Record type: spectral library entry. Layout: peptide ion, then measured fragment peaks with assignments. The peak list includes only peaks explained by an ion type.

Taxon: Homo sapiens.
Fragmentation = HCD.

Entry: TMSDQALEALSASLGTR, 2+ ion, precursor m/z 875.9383
175.119 [164](y1) 203.065 [28](internal SD) 205.101 [171](a2) 233.095 [70](b2) 331.124 [70](internal SDQ) 333.188 [216](y3) 402.161 [46](internal SDQA) 446.272 [218](y4)
533.304 [477](y5) 545.205 [64](b5-H2O) 604.344 [402](y6) 616.239 [245](b6-H2O) 634.251 [71](b6) 691.372 [999](y7) 729.322 [155](b7-H2O) 804.457 [637](y8)
858.371 [44](b8-H2O) 947.407 [74](b9) 1004.539 [827](y10) 1042.478 [60](b10-H2O) 1117.618 [646](y11) 1188.661 [383](y12) 1316.708 [51](y13)
Match confidence: 99%

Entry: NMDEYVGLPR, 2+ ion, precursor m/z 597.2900
136.077 [178](Y immonium) 157.109 [14](y1-H2O) 158.093 [72](y1-NH3) 175.120 [259](y1) 217.084 [17](internal DE-CO) 218.097 [352](a2) 219.081 [47](internal MD-CO) 229.066 [272](b2-NH3)
235.146 [45](internal YV-CO) 245.078 [111](internal DE) 246.092 [264](b2) 247.075 [71](internal MD) 254.163 [19](y2-H2O) 255.147 [435](y2-NH3) 263.140 [17](internal YV) 272.173 [528](y2)
293.115 [23](internal EY) 320.163 [15](internal YVG) 343.109 [44](b3-H2O) 344.090 [79](b3-NH3) 361.119 [95](b3) 368.229 [15](y3-NH3) 376.120 [40](internal MDE) 385.259 [81](y3)
390.132 [13](internal DEY-H2O) 408.142 [93](internal DEY) 442.280 [911](y4) 473.137 [24](b4-NH3) 490.162 [36](b4) 541.350 [689](y5) 704.414 [685](y6) 815.444 [132](y7-H2O)
833.457 [485](y7) 930.471 [54](y8-H2O) 948.484 [999](y8)
Match confidence: 99%